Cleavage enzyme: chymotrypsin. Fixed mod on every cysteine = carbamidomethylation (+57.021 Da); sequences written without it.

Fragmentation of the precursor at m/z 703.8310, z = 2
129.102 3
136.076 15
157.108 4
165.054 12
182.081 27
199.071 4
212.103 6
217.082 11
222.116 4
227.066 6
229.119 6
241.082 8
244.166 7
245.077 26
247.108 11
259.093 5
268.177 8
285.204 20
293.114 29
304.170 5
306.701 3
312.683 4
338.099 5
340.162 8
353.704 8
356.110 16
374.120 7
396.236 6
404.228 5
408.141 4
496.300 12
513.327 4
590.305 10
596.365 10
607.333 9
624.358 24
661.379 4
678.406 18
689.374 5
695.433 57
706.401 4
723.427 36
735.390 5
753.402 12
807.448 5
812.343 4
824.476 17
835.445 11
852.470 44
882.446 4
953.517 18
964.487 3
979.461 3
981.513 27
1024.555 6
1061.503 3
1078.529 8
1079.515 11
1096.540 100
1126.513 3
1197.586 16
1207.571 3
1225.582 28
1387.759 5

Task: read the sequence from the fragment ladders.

The 2+ precursor ion, m/z 703.8310, has neutral mass 1405.647 Da.

b ladder, read from the N-terminal end, beginning with a proton (1.007):
b2 285.204: +284.197 = a gap, perhaps K + R
b4 496.300: +211.096 = a gap, perhaps N + P
b5 624.358: +128.058 = Q
b6 723.427: +99.069 = V
b7 852.470: +129.043 = E
b8 981.513: +129.043 = E
b9 1096.540: +115.027 = D
b10 1225.582: +129.042 = E
Remaining mass between the last b ion and MH+ - H2O: 163.06 = Y

These singly charged ions give only part of the sequence: [284.197 Da][211.096 Da]QVEEDEY.

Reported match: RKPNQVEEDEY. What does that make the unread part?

RK weighs 284.196, for the gap of 284.197.
PN weighs 211.096, for the gap of 211.096.
Whole peptide: calculated 1405.647 Da, measured 1405.647.

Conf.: very strong
Fragment ions: 136.076 [imm(Y)]; 182.081 [y1]; 212.103 [internal PN]; 217.082 [internal ED-CO]; 227.066 [internal ED-H2O]; 229.119 [internal VE]; 241.082 [internal EE-H2O]; 245.077 [internal ED]; 259.093 [internal EE]; 268.177 [b2-NH3]; 285.204 [b2]; 293.114 [y2-H2O]; 304.170 [b5-NH3^2+]; 312.683 [b5^2+]; 340.162 [internal PNQ]; 353.704 [b6-NH3^2+]; 356.110 [internal EED-H2O]; 374.120 [internal EED]; 408.141 [y3-H2O]; 496.300 [b4]; 596.365 [a5]; 607.333 [b5-NH3]; 624.358 [b5]; 695.433 [a6]; 706.401 [b6-NH3]; 723.427 [b6]; 824.476 [a7]; 835.445 [b7-NH3]; 852.470 [b7]; 953.517 [a8]; 964.487 [b8-NH3]; 981.513 [b8]; 1078.529 [b9-H2O]; 1079.515 [b9-NH3]; 1096.540 [b9]; 1197.586 [a10]; 1207.571 [b10-H2O]; 1225.582 [b10]